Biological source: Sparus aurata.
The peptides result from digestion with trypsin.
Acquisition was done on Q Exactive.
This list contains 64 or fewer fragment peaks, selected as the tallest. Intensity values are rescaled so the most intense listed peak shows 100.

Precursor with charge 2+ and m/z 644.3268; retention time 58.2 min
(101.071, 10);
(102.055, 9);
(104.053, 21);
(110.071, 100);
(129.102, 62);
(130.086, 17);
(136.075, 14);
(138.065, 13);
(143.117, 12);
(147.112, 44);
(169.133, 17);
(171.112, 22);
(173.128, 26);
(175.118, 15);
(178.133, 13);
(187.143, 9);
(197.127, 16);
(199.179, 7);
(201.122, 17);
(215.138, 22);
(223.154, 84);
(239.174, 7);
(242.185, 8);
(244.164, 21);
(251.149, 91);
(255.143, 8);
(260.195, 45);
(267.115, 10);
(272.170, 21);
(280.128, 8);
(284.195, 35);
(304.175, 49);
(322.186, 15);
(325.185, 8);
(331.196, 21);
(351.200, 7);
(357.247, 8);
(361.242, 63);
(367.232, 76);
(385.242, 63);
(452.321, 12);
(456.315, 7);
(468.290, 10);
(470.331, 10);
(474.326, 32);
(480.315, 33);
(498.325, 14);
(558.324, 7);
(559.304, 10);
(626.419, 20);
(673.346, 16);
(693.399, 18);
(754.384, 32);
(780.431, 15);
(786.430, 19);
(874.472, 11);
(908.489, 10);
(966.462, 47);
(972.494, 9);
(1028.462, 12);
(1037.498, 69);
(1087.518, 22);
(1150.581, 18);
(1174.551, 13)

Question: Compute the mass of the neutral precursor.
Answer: 1286.639 Da, found by subtracting 1.00728 from the m/z and multiplying the difference by 2.

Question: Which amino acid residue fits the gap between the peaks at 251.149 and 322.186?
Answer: The match is alanine (A): gap 71.037, residue mass 71.037.

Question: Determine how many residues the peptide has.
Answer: 11 residues.

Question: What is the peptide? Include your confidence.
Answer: {"HLAPDGYYVPR": "secure"}

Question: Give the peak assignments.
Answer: [(110.07, "imm. H"), (136.08, "imm. Y"), (175.12, "y1"), (223.15, "a2"), (251.15, "b2"), (255.14, "y2-NH3"), (272.17, "y2"), (304.18, "b3-H2O"), (322.19, "b3"), (754.38, "y6"), (966.46, "y8"), (1037.50, "y9"), (1150.58, "y10")]

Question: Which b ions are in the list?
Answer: b2 and b3.

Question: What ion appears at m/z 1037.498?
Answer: The identity of the m/z 1037.498 peak is y9: the last 9 residues (APDGYYVPR), charge 1+.